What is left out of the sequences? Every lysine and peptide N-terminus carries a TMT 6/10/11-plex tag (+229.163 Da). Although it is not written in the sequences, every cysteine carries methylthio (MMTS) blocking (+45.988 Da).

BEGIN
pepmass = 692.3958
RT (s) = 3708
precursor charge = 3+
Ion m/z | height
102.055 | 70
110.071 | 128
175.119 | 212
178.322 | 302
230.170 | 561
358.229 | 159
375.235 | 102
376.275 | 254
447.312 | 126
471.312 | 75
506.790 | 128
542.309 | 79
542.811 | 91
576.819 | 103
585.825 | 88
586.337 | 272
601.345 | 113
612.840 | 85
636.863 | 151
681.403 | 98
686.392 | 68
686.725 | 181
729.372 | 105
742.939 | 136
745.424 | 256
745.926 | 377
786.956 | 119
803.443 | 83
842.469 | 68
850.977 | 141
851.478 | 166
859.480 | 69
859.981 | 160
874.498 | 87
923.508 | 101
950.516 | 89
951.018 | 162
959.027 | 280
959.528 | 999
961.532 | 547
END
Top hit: QLDEKEALVSQ(+0.98)LSR, probability 0.95
Chemical formula: C84[13C]8H157N21[15N]2O30
Theoretical neutral mass: 2074.1676 Da
Error: -1.0 ppm
Intensity explained: 44%
Cleavages seen: 8 of 13
Observed mass: 2074.166 Da
Assigned peaks: y1 = 175.119; y3 = 375.235; y8 = 874.498; y11^2 = 745.424; y13^2 = 859.480; b1 = 358.229; b2 = 471.312; b3 = 586.337; b6^2 = 601.345; b7^2 = 636.863; b9^2 = 742.939; b11^2 = 850.977; b11-17^2 = 842.469; precursor-18^3 = 686.392; precursor-17^3 = 686.725; E immonium = 102.055; intact tag = 230.170; y11^2+i = 745.926; b11^2+i = 851.478

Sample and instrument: The sample derives from Mus musculus. Experimental condition: strain: C57BL/6J; material: quadriceps muscle; extract: TiO2 phosphopeptide enrichment (acetyl-lysine flow-through); sex: female; mixed groups: young, aged, aged + Corylin, pooled reference. For digestion, trypsin was used. Tandem mass spectra were obtained on Orbitrap Fusion Lumos.